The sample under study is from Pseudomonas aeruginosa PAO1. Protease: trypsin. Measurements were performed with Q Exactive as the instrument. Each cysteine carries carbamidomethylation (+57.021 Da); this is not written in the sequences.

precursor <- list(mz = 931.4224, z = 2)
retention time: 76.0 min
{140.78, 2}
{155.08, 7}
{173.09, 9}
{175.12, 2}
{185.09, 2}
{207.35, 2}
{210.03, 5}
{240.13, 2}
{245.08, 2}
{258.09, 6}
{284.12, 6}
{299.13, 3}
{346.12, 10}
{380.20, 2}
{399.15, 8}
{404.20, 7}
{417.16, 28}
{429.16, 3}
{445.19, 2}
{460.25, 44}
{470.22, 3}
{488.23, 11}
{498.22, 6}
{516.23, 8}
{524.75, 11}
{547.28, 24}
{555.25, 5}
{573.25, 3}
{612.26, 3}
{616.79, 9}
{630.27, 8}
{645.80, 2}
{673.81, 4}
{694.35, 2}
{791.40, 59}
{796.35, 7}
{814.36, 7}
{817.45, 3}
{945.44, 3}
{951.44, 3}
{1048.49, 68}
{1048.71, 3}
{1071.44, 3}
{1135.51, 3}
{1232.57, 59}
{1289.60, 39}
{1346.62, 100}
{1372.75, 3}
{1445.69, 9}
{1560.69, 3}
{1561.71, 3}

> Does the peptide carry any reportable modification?
Negative.

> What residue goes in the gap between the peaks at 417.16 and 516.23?
The spacing comes out at 99.07. That corresponds to valine (V), residue mass 99.07.

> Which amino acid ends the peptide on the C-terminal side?
Arginine, written R.

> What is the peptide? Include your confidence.
ATEDVGGPSPCPFSPTSR
Confidence: 99%

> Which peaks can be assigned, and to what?
175.12 is y1 +R, 460.25 is y4 +PTS, 547.28 is y5 +S, 694.35 is y6 +F, 791.40 is y7 +P, 951.44 is y8 +C, 1048.49 is y9 +P, 524.75 is y9²⁺, 1135.51 is y10 +S, 1232.57 is y11 +P, 616.79 is y11²⁺, 1289.60 is y12 +G, 1346.62 is y13 +G, 673.81 is y13²⁺, 1445.69 is y14 +V, 173.09 is b2 +AT, 417.16 is b4 +ED, 516.23 is b5 +V, 573.25 is b6 +G, 630.27 is b7 +G, 814.36 is b9 +PS, 1071.44 is b11 +PC, 155.08 is b2-H2O, 284.12 is b3-H2O, 399.15 is b4-H2O, 498.22 is b5-H2O, 612.26 is b7-H2O, 796.35 is b9-H2O, 488.23 is a5, 185.09 is internal-PS, 245.08 is internal-ED, 258.09 is internal-PC, 299.13 is internal-GGPS, 346.12 is internal-TED, 445.19 is internal-TEDV

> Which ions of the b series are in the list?
b2, b4, b5, b6, b7, b9 and b11.

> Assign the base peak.
The signal at m/z 1346.62 is annotated y13: the last 13 residues (GGPSPCPFSPTSR), charge 1+.